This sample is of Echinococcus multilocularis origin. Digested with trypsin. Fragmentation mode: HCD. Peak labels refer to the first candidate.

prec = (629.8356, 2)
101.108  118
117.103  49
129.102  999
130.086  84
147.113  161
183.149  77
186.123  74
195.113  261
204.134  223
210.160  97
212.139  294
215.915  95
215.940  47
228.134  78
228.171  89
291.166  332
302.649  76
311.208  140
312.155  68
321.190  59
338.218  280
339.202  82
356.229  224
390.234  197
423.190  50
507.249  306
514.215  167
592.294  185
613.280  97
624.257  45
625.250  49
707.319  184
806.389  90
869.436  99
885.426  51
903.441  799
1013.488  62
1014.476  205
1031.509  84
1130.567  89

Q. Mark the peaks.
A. y1 (147.113); y2 (204.134); y3 (291.166); y4 (390.234); y6 (592.294); y7 (707.319); y8 (806.389); y9 (903.441); y10 (1031.509); y11 (1130.567); b2 (228.171); b3 (356.229); b8 (869.436); y1-H2O (129.102); y1-NH3 (130.086); y2-H2O (186.123); y9-H2O (885.426); y10-H2O (1013.488); y10-NH3 (1014.476); y10-H2O²⁺ (507.249); b2-H2O (210.160); b3-H2O (338.218); b3-NH3 (339.202); a1 (101.108); int. VQ (228.134); int. PVD (312.155); int. PVDSD (514.215); int. PVDSDV (613.280)

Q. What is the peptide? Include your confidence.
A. KVQPVDSDVSGK, 0.99